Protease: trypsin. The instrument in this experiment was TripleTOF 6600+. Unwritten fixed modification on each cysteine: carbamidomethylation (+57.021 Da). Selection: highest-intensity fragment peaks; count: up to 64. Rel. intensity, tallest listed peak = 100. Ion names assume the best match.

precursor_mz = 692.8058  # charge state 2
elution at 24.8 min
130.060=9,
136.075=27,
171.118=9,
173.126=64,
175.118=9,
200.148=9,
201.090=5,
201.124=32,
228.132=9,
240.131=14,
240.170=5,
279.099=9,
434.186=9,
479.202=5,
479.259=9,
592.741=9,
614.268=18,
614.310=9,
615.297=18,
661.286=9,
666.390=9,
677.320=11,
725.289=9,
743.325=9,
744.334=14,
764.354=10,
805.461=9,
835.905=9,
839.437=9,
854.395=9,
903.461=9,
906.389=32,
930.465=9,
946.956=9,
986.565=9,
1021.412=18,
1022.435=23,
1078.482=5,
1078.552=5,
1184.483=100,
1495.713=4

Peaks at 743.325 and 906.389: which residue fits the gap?
The interval measures 163.064 and matches tyrosine (Y), residue mass 163.063.

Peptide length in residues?
The peptide is 10 residues long.

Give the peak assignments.
y1+ +R = 175.118; y5+ = 743.325; y6+ +Y = 906.389; y7+ +D = 1021.412; y8+ +Y = 1184.483; y8++ = 592.741; b2+ +SL = 201.124; b4+ +YD = 479.202; a2+ = 173.126; imm. Y = 136.075

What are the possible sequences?
SLYDYEYFER
Certainty: 0.99

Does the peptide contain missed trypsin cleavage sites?
Zero missed sites.

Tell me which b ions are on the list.
b2 and b4.